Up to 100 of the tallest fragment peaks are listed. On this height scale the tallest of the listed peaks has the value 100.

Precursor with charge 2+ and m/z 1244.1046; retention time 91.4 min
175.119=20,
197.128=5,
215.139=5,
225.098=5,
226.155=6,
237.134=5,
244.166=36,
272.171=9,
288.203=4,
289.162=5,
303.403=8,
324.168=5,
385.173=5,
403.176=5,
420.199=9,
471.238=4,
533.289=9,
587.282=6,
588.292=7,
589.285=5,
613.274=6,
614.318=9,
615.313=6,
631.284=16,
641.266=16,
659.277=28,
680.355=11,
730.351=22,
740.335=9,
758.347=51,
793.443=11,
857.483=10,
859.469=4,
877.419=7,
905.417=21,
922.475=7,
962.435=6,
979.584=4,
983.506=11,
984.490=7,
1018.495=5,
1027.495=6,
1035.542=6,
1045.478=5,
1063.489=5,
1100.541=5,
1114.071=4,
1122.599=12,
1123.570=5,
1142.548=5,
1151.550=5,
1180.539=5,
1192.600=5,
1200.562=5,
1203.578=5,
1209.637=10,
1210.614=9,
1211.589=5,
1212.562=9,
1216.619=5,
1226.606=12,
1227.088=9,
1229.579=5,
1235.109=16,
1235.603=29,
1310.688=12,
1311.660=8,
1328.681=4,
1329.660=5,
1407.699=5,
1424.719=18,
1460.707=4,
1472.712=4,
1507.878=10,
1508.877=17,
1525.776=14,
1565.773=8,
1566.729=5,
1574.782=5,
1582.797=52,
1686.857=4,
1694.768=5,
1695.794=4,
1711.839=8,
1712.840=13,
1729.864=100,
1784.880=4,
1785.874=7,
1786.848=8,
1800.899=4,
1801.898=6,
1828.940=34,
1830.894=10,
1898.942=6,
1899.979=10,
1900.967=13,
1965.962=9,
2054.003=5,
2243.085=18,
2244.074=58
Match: GETFSHVFGTNTSSLELFLMNR [99%]
Elemental formula: C110H167N29O35S
Calculated monoisotopic mass: 2486.1900 Da
Mass error: +1.9 ppm
Share of listed intensity explained: 59%
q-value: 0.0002
Organism: Homo sapiens
Neutral mass: 2486.195 Da
What each peak is: y15 = 1729.86, y14 = 1582.80, b7 = 758.35, y16 = 1828.94, parent-NH3^2+ = 1235.60, b6 = 659.28, a7 = 730.35, b8 = 905.42, y1 = 175.12, y12 = 1424.72, b6-H2O = 641.27, b12-NH3^2+ = 631.28, parent-H2O^2+ = 1235.11, y13 = 1525.78, y15-NH3 = 1712.84, y11 = 1310.69, y9 = 1122.60, y5 = 680.36, y17^2+ = 983.51, y6 = 793.44, y10 = 1209.64, b7-H2O = 740.34, y4 = 533.29, y17 = 1965.96, y3 = 420.20, y14-NH3 = 1565.77, y15-H2O = 1711.84, a8 = 877.42, y7 = 922.48, b9 = 962.44, y2 = 289.16, int SH = 225.10, y10-NH3 = 1192.60, y19^2+ = 1100.54, b16 = 1694.77, y3-NH3 = 403.18, int SHV = 324.17, y20-NH3^2+ = 1142.55, b10 = 1063.49, b10-H2O = 1045.48, int HV = 237.13, y12-NH3 = 1407.70, y18-NH3^2+ = 1018.50, int FSHV = 471.24

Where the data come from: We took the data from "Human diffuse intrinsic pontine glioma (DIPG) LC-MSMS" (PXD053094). The sample was obtained from Homo sapiens. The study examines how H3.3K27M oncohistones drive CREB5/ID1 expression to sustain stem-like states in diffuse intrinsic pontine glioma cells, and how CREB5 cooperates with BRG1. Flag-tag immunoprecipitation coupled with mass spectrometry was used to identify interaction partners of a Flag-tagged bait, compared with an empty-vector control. Sample details: material: anti-Flag immunoprecipitate from whole-cell lysate; extract: Flag affinity pull-down, SDS-PAGE gel bands. The sample was digested using trypsin. Acquisition: HCD on Q Exactive HF.